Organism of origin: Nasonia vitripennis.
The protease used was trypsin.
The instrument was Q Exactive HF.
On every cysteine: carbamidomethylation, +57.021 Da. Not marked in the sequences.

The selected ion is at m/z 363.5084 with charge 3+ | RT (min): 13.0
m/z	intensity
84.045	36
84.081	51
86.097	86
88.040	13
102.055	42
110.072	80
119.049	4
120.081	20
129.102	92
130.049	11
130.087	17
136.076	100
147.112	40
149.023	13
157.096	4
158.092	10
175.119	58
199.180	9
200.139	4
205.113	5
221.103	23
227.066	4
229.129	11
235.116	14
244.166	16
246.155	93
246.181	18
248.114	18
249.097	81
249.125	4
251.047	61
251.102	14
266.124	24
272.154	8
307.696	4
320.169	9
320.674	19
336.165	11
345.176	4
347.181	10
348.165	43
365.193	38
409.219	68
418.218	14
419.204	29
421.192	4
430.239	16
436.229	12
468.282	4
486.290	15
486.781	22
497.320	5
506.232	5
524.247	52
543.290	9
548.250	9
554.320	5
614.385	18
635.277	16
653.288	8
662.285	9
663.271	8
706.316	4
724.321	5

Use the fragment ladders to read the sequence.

For the precursor at m/z 363.5084 in charge state 3+, the neutral mass is 1087.503 Da.

y ladder from the C-terminus, baseline water + proton = 19.018:
y1 175.119: +156.101 = R
y2 246.155: +71.036 = A
y3 409.219: +163.064 = Y
y4 524.247: +115.028 = D
y5 653.288: +129.041 = E
y6 724.321: +71.033 = A
From the final y ion to the full peptide (MH+): 364.19 = an open gap

b ladder, starting at 1.007 for a proton, read from the N-terminus:
b2 266.124: +265.117 = a gap that could be H + Q
b3 365.193: +99.069 = V
b4 436.229: +71.036 = A

What the steps support is [265.117 Da]VAEDYAR; they leave the rest open.

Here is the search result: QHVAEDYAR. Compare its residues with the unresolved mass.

265.117 Da is QH, whose residues add up to 265.117.
Whole peptide: calculated 1087.505 Da, measured 1087.503.

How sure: high, 99%
Explained peaks:
  84.045 immonium E-H2O
  88.040 immonium D
  102.055 immonium E
  110.072 immonium H
  136.076 immonium Y
  158.092 y1-NH3
  175.119 y1
  205.113 y3++
  229.129 y2-NH3
  246.155 y2
  248.114 b2-H2O
  249.097 b2-NH3
  266.124 b2
  347.181 b3-H2O
  348.165 b3-NH3
  365.193 b3
  409.219 y3
  418.218 b4-H2O
  419.204 b4-NH3
  436.229 b4
  506.232 y4-H2O
  524.247 y4
  548.250 b5-NH3
  635.277 y5-H2O
  653.288 y5
  662.285 b6-H2O
  663.271 b6-NH3
  706.316 y6-H2O
  724.321 y6